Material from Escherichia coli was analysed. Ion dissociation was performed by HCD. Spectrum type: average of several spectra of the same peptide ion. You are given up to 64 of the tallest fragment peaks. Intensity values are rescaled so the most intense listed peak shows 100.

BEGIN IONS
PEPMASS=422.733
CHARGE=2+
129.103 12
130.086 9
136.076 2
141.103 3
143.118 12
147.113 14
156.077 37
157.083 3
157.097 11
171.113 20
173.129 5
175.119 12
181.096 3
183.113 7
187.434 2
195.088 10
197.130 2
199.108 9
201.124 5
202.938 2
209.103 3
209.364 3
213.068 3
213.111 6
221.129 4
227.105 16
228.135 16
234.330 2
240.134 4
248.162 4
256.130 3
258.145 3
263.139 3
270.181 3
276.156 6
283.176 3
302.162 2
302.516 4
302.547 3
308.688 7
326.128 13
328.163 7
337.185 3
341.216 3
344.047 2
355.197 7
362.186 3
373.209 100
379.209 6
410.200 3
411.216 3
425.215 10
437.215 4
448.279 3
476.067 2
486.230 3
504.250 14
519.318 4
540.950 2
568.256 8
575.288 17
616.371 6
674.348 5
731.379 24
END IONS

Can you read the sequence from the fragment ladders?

Precursor m/z = 422.733, charge = 2+, neutral mass = 843.451 Da.

The y series goes from the C-terminus, and its starting value is water plus a proton (19.018):
y1 147.113: +128.095 = K
y2 276.156: +129.043 = E
y3 373.209: +97.053 = P
y4 504.250: +131.041 = M
y5 575.288: +71.038 = A
y6 674.348: +99.060 = V
y7 731.379: +57.031 = G
Beyond the last y ion, up to the whole peptide (MH+): 113.08 = L/I

Start at 1.007 (a proton) and follow the b series from the N-terminus:
b2 171.113: +170.106 = maybe A + V, or G + L/I; order not shown
b3 270.181: +99.068 = V
b4 341.216: +71.035 = A

The matching peptide is LGVAMPEK; 843.452 Da is its calculated mass. These steps cannot tell L from I.

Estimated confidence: almost certain
Fragment annotation: 129.103: y1-H2O+; 130.086: y1-NH3+; 143.118: a2+; 147.113: y1+; 157.097: internal-GV; 171.113: b2+; 199.108: internal-PE-CO; 227.105: internal-PE; 228.135: internal-GVA; 258.145: y2-H2O+; 270.181: b3+; 276.156: y2+; 341.216: b4+; 355.197: y3-H2O+; 373.209: y3+; 504.250: y4+; 575.288: y5+; 674.348: y6+; 731.379: y7+